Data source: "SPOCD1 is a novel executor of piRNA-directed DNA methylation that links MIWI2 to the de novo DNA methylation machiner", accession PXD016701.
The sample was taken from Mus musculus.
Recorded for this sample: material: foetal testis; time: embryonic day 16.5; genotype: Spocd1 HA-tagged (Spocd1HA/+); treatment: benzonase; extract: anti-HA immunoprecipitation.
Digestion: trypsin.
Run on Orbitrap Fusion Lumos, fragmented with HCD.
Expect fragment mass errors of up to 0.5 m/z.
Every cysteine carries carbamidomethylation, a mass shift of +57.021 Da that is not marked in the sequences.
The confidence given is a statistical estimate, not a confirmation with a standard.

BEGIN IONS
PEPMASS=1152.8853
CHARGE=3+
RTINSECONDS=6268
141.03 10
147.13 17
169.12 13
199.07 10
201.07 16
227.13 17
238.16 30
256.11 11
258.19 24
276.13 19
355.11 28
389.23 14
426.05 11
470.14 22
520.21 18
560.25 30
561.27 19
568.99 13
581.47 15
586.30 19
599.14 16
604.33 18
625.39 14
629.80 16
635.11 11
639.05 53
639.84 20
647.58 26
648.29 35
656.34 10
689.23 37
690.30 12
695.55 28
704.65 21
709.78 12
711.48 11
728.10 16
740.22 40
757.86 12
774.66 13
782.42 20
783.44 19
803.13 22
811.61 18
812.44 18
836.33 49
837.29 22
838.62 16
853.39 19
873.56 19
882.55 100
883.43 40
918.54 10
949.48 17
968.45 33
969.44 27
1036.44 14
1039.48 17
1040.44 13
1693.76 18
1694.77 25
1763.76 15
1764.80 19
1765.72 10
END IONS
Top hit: DLGSGRPVADAPASLASGAPEQDEESLFEGNIEK (99%)
Modifications: none
Molecular formula: C146H230N40O57
Monoisotopic mass: 3455.6329 Da
Precursor mass error: +0.4 ppm
Explained intensity: 53%
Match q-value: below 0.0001
From protein: Zinc finger BED domain-containing protein 6 (Zbed6, D2EAC2)
Protein positions: 88-121
Taxon: Mus musculus
Observed mass: 3455.634 Da
Order taken from the database: D1-R6, P7-V8, S14-A16, S17-A19, P20-E25, G30-N31
Peak labels:
147.13 y1
201.07 a2
258.19 a3 or y2-H2O
276.13 y2
355.11 b4-H2O
389.23 y3
520.21 b11²⁺
560.25 y5
568.99 b12²⁺
586.30 b6
604.33 b13²⁺
648.29 b14²⁺ or y11²⁺
689.23 y6
690.30 y6 13C
740.22 b16²⁺
782.42 b8
836.33 y7
837.29 y7 13C
838.62 b19-H2O²⁺
853.39 b9
882.55 y15²⁺
949.48 y8
968.45 b10
1036.44 y9
1039.48 b11
1040.44 b11 13C
1693.76 b19
1763.76 y15
1764.80 y15 13C